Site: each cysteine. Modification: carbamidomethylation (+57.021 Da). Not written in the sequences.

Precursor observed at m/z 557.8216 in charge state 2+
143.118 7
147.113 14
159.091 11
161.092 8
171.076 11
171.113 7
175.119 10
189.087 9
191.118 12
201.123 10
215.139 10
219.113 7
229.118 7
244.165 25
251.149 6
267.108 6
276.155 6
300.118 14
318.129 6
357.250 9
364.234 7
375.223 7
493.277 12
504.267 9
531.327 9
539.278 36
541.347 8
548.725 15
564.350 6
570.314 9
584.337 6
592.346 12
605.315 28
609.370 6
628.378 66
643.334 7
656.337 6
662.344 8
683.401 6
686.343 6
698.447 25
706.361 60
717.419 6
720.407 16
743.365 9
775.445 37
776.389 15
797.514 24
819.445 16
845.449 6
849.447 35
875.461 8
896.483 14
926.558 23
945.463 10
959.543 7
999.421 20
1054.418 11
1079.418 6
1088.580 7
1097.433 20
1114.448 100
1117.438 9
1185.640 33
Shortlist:
1. STEVEVLLPK - 99%
Formula: C50H87N11O17 | Monoisotopic mass: 1113.6281 Da | Matched intensity: 17% | Cleavages seen: 6 of 9 | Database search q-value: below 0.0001 | Organism: Homo sapiens | Order not fixed by the main ion series: S1-T2, E5-L7
Labelled peaks:
143.118 7 ?
147.113 14 y1
159.091 11 ?
161.092 8 a2
171.076 11 b2-H2O
171.113 7 ?
175.119 10 ?
189.087 9 b2
191.118 12 ?
201.123 10 ?
215.139 10 ?
219.113 7 ?
229.118 7 ?
244.165 25 y2
251.149 6 ?
267.108 6 ?
276.155 6 ?
300.118 14 b3-H2O
318.129 6 b3
357.250 9 y3
364.234 7 ?
375.223 7 ?
493.277 12 ?
504.267 9 ?
531.327 9 ?
539.278 36 ?
541.347 8 ?
548.725 15 ?
564.350 6 ?
570.314 9 ?
584.337 6 ?
592.346 12 ?
605.315 28 ?
609.370 6 ?
628.378 66 ?
643.334 7 ?
656.337 6 ?
662.344 8 ?
683.401 6 ?
686.343 6 ?
698.447 25 y6
706.361 60 ?
717.419 6 ?
720.407 16 ?
743.365 9 ?
775.445 37 ?
776.389 15 ?
797.514 24 y7
819.445 16 ?
845.449 6 ?
849.447 35 ?
875.461 8 ?
896.483 14 ?
926.558 23 y8
945.463 10 ?
959.543 7 ?
999.421 20 ?
1054.418 11 ?
1079.418 6 ?
1088.580 7 ?
1097.433 20 ?
1114.448 100 ?
1117.438 9 ?
1185.640 33 ?

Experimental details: The sample was prepared from Homo sapiens. Sample conditions: material: kidney glomeruli (laser-microdissected, FFPE biopsy); clinical group: membranous nephropathy. Digest: trypsin. Instrument used: Q Exactive.